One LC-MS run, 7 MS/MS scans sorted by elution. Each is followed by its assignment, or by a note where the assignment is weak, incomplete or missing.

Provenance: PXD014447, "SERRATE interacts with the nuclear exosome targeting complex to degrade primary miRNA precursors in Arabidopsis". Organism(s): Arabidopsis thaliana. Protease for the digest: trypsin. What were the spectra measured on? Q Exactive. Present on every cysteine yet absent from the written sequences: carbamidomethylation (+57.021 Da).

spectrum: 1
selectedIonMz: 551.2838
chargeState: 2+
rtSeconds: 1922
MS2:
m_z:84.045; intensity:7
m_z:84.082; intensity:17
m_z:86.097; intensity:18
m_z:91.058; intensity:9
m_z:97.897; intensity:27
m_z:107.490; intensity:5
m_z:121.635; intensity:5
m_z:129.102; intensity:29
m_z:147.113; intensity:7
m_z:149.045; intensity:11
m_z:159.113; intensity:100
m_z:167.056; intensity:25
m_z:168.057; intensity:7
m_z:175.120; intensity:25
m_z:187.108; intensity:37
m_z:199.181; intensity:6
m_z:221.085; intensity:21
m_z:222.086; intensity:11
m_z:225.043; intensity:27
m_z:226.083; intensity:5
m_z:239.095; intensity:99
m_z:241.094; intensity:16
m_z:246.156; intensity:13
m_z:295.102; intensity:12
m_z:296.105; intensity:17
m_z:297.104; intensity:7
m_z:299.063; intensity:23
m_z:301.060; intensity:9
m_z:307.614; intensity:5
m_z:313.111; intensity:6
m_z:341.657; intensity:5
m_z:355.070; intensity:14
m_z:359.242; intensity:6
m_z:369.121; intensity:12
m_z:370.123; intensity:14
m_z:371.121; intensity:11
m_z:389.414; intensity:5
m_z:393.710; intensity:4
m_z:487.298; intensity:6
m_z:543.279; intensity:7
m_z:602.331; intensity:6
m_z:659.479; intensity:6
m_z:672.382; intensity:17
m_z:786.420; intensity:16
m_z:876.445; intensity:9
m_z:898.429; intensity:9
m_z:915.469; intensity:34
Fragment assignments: 175.120: y1 +R, 246.156: y2 +A, 359.242: y3 +I, 487.298: y4 +Q, 672.382: y6 +GQ, 786.420: y7 +N, 915.469: y8 +E, 187.108: b2 +SV, 159.113: a2, 84.045: imm E-H2O, 86.097: imm L/I
Call: SVENGQQIAR, probability 0.99
Mods: none | Monoisotopic mass: 1100.5574 Da | Error: -4.0 ppm | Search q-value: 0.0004

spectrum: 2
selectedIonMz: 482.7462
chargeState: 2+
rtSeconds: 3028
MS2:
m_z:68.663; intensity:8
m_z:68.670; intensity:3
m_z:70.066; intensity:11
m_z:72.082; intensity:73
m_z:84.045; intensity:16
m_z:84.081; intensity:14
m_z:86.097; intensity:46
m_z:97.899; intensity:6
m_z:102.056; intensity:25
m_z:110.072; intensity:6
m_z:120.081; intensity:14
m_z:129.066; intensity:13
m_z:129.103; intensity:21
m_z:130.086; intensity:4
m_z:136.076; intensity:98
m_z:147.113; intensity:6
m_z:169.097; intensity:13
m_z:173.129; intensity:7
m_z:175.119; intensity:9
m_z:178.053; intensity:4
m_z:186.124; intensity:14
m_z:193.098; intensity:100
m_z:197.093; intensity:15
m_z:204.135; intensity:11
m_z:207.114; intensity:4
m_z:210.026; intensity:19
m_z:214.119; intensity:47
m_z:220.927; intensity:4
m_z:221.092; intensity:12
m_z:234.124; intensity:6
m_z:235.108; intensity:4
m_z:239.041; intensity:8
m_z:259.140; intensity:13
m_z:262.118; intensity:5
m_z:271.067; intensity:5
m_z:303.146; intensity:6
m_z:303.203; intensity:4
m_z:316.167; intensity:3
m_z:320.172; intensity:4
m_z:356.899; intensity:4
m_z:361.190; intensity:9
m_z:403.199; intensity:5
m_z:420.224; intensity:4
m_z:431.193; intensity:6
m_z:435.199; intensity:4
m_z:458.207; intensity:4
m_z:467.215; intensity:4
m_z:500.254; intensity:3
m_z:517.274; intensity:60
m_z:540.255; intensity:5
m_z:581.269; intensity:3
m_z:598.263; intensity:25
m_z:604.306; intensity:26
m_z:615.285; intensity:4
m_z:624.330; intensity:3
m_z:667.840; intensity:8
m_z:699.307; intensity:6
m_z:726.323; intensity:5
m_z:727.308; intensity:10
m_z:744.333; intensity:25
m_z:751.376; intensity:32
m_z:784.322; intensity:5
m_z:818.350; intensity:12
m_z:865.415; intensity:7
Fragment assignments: 175.119: y1 +R, 420.224: y4 +SSA, 517.274: y5 +P, 259.140: y5++, 604.306: y6 +S, 751.376: y7 +F, 865.415: y8 +N, 214.119: b2 +VN, 361.190: b3 +F, 403.199: y4-NH3, 197.093: b2-NH3, 431.193: b4-NH3, 186.124: a2, 70.066: imm P, 72.082: imm V, 120.081: imm F
Call: VNFSPSSAR, probability 0.99
Mods: none | Monoisotopic mass: 963.4774 Da | Error: +0.5 ppm | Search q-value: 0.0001

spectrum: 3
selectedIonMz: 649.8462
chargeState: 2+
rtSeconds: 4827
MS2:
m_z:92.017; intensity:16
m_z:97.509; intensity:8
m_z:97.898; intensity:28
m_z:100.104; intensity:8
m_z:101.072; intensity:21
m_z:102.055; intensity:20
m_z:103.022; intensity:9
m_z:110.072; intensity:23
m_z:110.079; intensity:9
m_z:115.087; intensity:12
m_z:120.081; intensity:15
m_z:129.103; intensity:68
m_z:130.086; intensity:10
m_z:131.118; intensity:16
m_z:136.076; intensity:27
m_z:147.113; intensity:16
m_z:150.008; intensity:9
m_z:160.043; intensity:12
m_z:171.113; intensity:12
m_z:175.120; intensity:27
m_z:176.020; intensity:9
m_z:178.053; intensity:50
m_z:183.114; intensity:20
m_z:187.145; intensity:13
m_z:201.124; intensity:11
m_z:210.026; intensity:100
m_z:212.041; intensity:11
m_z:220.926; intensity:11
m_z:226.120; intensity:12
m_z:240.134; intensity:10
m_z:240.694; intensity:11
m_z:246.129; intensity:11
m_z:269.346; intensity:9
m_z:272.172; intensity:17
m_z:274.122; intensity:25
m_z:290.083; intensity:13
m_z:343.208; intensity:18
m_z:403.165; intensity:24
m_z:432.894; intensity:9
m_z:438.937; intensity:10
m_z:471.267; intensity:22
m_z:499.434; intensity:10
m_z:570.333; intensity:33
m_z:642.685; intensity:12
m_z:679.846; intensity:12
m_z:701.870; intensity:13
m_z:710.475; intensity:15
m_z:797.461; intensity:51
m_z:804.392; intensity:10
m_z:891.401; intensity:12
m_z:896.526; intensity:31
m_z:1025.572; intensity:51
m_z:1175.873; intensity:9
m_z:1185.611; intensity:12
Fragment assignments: 175.120: y1 +R, 272.172: y2 +P, 343.208: y3 +A, 471.267: y4 +Q, 570.333: y5 +V, 797.461: y7 +NI, 896.526: y8 +V, 1025.572: y9 +E, 1185.611: y10 +C, 274.122: b2 +IC, 403.165: b3 +E, 246.129: a2, 101.072: imm Q, 102.055: imm E
Call: ICEVNIVQAPR, probability 0.99
Mods: only the fixed ones | Monoisotopic mass: 1297.6813 Da | Error: -2.6 ppm | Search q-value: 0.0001

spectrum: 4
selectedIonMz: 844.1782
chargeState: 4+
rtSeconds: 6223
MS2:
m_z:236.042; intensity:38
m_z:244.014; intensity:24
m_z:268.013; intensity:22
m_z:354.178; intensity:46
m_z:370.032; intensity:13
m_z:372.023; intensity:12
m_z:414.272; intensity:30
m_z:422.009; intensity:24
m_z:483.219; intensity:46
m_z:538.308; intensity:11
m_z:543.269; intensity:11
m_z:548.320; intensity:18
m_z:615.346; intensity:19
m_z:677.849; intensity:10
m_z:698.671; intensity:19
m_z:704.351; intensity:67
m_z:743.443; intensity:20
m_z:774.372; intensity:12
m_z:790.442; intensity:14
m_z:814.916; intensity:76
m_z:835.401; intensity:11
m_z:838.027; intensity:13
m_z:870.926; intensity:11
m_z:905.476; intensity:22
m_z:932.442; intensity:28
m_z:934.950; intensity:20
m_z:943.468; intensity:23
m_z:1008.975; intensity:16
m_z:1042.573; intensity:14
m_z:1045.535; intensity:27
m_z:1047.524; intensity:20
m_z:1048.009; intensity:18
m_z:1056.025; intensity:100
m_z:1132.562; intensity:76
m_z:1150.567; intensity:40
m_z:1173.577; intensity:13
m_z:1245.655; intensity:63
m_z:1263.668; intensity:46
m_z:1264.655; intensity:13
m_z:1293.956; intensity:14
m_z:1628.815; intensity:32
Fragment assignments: 414.272: y4, 615.346: y6 +SN, 743.443: y7 +K, 1628.815: y16, 814.916: y16++, 943.468: y18++ +QE, 1056.025: y20++ +PQ, 704.351: y20+++, 548.320: b5, 790.442: b7 +IE, 905.476: b8 +D, 1150.567: b11 +SAS, 1263.668: b12 +L, 870.926: y17-NH3++, 934.950: y18-NH3++, 1045.535: b10-H2O, 1132.562: b11-H2O, 1245.655: b12-H2O, 354.178: internal PQQ, 483.219: internal PQQE
Call: SLPLHIEDSASLPQQEPNSNSSGEIKSNPLGK, probability 0.90
Mods: none | Monoisotopic mass: 3372.6797 Da | Error: +1.2 ppm | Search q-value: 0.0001

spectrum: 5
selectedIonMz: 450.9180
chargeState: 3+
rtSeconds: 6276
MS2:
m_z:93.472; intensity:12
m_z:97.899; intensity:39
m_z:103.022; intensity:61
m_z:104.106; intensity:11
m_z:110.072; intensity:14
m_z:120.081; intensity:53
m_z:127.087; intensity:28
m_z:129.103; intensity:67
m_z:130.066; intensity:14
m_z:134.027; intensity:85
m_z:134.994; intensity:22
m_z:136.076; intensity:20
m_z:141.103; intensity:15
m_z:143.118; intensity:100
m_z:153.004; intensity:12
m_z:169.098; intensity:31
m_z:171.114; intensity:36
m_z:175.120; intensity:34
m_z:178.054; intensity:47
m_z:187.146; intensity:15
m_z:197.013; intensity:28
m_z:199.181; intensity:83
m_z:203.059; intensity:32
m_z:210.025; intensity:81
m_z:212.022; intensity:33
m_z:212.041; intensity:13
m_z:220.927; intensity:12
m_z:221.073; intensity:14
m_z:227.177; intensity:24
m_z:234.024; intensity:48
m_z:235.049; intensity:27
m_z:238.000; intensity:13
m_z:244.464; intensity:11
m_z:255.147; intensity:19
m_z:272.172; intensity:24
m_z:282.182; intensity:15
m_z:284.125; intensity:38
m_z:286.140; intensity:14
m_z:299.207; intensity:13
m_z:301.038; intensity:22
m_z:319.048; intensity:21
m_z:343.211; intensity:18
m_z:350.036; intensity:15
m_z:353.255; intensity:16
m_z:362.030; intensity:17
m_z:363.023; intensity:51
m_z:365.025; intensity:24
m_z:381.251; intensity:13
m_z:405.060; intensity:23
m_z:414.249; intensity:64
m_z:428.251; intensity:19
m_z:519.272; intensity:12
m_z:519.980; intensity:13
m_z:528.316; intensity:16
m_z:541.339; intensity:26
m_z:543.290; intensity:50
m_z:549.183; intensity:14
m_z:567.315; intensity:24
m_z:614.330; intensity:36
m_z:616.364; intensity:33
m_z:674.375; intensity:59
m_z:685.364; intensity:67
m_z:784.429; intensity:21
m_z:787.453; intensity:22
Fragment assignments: 175.120: y1 +R, 272.172: y2 +P, 343.211: y3 +A, 414.249: y4 +A, 543.290: y5 +E, 614.330: y6 +A, 685.364: y7 +A, 784.429: y8 +V, 171.114: b2 +GL, 286.140: b3 +D, 567.315: b6 +PAL, 255.147: y2-NH3, 143.118: a2, 282.182: internal PAL, 284.125: internal DPA, 381.251: internal PALV
Call: GLDPALVAAEAAPR, probability 0.99
Mods: none | Monoisotopic mass: 1349.7303 Da | Error: +1.4 ppm | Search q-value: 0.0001

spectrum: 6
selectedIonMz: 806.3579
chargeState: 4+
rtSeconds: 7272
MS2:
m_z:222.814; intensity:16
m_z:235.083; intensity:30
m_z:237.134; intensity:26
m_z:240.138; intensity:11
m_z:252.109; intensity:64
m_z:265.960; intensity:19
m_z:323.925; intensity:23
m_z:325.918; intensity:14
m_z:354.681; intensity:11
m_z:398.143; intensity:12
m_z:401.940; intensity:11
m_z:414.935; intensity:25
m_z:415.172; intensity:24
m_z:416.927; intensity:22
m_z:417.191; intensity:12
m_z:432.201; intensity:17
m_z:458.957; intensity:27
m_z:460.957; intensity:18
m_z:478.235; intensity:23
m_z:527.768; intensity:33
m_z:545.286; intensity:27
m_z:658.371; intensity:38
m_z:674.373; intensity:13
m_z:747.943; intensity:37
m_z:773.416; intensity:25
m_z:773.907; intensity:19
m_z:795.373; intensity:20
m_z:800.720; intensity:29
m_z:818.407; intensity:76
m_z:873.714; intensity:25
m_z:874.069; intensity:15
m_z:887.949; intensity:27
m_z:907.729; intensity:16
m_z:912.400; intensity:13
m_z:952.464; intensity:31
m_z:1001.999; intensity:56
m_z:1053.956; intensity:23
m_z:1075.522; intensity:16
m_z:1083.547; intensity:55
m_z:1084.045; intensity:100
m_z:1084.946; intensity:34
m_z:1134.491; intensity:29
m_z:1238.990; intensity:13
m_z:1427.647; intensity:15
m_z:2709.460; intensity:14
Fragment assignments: 432.201: y3 +CPR, 545.286: y4 +L, 658.371: y5 +I, 818.407: y6 +C, 478.235: y7++ +H, 527.768: y8++ +V, 1084.946: b19++, 1134.491: b20++ +V
Call: DGLM[Oxidation]ATHDEETENFFRGSDVHCILCPR, probability 0.60

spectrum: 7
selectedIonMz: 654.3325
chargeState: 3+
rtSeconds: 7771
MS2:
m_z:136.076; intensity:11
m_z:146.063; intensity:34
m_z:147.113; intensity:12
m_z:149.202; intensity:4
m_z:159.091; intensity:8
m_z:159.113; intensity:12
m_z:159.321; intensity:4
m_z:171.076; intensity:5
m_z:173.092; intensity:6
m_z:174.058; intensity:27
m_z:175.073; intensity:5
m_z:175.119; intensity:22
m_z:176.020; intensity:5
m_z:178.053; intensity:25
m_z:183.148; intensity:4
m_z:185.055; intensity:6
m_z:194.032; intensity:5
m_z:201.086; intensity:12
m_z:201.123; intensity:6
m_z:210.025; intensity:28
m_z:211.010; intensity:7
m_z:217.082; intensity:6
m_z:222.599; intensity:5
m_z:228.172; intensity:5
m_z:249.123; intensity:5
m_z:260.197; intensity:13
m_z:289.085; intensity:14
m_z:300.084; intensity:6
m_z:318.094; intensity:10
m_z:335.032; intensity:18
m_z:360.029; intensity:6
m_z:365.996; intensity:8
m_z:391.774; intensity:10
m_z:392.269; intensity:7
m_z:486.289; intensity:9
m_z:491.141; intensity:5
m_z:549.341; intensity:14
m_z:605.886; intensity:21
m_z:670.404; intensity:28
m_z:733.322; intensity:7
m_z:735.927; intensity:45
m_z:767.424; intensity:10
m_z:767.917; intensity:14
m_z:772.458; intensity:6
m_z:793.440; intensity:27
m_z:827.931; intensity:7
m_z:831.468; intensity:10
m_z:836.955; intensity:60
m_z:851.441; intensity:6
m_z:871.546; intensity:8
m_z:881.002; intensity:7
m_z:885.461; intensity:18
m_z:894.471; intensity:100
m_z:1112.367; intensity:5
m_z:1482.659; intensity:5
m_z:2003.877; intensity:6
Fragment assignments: 175.119: y1 +R, 391.774: y6++, 549.341: y9++ +SLD, 605.886: y10++ +I, 670.404: y11++ +E, 735.927: y12++ +M, 793.440: y13++ +D, 836.955: y14++ +S, 894.471: y15++ +D, 174.058: b1 +[Acetyl]-M, 289.085: b2 +D, 491.141: b4 +SD, 885.461: y15-H2O++, 146.063: a1, 201.123: internal IS, 300.084: internal DSD-H2O, 318.094: internal DSD
Call: [Acetyl]-MDSDMEISLDRLPIKR, probability 0.99
Mods: acetylation on the N-terminus | Monoisotopic mass: 1959.9758 Da | Error: -0.1 ppm | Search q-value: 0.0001